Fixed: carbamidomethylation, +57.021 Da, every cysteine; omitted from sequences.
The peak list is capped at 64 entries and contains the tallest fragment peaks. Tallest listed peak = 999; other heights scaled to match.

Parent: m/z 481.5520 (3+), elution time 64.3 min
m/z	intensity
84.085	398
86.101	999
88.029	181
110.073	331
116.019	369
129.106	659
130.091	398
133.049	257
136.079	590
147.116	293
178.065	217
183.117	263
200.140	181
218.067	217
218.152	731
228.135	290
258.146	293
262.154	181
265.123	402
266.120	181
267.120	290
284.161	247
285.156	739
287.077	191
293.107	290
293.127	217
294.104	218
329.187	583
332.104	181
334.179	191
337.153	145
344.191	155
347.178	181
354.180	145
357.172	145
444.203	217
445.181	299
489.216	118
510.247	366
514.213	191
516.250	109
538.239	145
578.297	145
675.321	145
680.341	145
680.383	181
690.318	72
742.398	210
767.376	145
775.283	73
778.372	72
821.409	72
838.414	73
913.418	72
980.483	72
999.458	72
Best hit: LNGCCASGLYEAK, probability 0.98
Error: +0.8 ppm
Explained intensity: 24%
Residues the ladder does not order: L1-N2, S7-L9, Y10-E11, A12-K13
What each peak is: 200.140 [a2], 218.152 [y2], 228.135 [b2], 285.156 [b3], 329.187 [y3-H2O], 445.181 [b4], 510.247 [y4], 767.376 [y7], 821.409 [y8-NH3], 838.414 [y8]

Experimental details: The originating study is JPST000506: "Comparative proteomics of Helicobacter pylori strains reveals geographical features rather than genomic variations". The protease used was trypsin.